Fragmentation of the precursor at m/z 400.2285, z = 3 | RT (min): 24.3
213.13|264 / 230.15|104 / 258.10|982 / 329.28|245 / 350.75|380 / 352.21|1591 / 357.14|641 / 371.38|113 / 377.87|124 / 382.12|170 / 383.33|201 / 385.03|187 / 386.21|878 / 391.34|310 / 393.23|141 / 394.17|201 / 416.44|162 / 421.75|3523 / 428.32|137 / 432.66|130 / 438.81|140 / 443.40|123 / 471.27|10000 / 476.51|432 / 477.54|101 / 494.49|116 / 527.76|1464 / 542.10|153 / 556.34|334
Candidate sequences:
- SGIVAAFHLAGR 99%
Mods: none
Formula: C54H87N17O14
Monoisotopic mass: 1197.6618 Da
Precursor mass error: +1.5 ppm
Explained intensity: 87%
Bonds covered: 6 of 11
Protein: NADH oxidase (nox, Q4AAP9)
Protein positions: 308-319
Species: Mesomycoplasma hyopneumoniae
Measured neutral mass: 1197.664 Da
Stretches of unproven order: F7-R12
Explained peaks:
m/z 350.75: y6++
m/z 386.21: y7++
m/z 421.75: y8++
m/z 471.27: y9++
m/z 527.76: y10++
m/z 352.21: y10+++
m/z 556.34: y11++
m/z 258.10: b3
m/z 357.14: b4
m/z 383.33: b8-H2O++
m/z 329.28: a4

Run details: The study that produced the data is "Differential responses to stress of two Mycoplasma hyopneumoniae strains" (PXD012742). Species in the dataset: Mesomycoplasma hyopneumoniae J and Mesomycoplasma hyopneumoniae 7448. Conditions of this sample: strain: 7448; treatment: control (no stress). Enzyme: trypsin. Note that the data were acquired on LTQ Orbitrap Elite with CID fragmentation. The fragment scans are low resolution (about ±0.5 m/z).